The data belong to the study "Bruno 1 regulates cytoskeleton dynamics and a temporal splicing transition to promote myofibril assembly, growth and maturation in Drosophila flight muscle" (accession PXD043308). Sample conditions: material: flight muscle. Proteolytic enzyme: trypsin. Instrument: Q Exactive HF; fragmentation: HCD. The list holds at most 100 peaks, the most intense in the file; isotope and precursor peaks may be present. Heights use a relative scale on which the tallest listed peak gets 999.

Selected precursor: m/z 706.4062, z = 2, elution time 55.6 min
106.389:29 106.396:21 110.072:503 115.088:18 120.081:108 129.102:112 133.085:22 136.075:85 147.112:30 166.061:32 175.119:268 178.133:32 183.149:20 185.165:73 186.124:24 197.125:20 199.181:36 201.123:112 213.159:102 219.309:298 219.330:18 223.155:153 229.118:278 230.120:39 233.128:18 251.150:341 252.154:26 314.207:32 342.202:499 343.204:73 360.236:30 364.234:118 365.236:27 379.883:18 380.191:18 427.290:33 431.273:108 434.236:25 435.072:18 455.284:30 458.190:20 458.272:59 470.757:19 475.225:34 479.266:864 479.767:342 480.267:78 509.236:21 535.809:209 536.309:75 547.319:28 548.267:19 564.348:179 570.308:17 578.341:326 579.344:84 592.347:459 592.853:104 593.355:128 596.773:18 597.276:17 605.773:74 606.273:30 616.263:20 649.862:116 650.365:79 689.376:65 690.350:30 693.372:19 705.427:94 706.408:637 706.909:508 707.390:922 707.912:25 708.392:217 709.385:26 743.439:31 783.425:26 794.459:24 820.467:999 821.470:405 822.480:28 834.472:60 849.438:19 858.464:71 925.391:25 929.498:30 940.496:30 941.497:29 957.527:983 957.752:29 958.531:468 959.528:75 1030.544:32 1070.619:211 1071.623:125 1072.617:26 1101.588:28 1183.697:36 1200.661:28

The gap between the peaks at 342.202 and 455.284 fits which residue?
That is a gap of 113.082, so it matches leucine or isoleucine (L/I) (residue mass 113.084).

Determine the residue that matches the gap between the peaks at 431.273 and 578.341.
A gap of 147.068 fits phenylalanine (F), residue mass 147.068.

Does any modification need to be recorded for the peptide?
Yes, the peptide carries carbamidomethylation on K10.

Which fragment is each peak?
820.467 y6, 957.527 y7, 479.266 y7++, 706.408 p++, 706.909 p++ isotope, 110.072 immonium H, 342.202 b3, 958.531 y7 isotope, 592.347 b5, 821.470 y6 isotope, 479.767 y7++ isotope, 251.150 internal-LH, 578.341 y4, 229.118 b2, 175.119 y1, 1070.619 y8, 535.809 y8++, 564.348 a5, 223.155 internal-LH-CO, 593.355 b5 isotope, 1071.623 y8 isotope, 364.234 internal-ILH, 649.862 y10++, 201.123 a2, 431.273 y3, 120.081 immonium F, 579.344 y4 isotope, 650.365 y10++ isotope, 480.267 y7++ 2nd isotope, 959.528 y7 2nd isotope, 536.309 y8++ isotope, 343.204 b3 isotope, 689.376 y5-H2O, 834.472 b7, 230.120 b2 isotope, 1183.697 y9, 427.290 a4, 314.207 a3, 360.236 y2, 940.496 y7-NH3, 455.284 b4, 690.350 y5-NH3, 941.497 y7-NH3 isotope, 822.480 y6 2nd isotope, 365.236 internal-ILH isotope, 1072.617 y8 2nd isotope, 252.154 internal-LH isotope, 470.757 y7-NH3++, 380.191 internal-HLE

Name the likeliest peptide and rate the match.
IDILHLEFAK(+57.02)R (very likely)

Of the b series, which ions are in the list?
b2, b3, b4, b5 and b7.

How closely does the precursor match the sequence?
Computed m/z 706.4064, giving -0.3 ppm error.

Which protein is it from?
Alpha-actinin, sarcomeric (Actn, P18091), residues 539 to 549.

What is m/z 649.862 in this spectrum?
The ion y10++ accounts for m/z 649.862: the last 10 residues (DILHLEFAKR), charge 2+.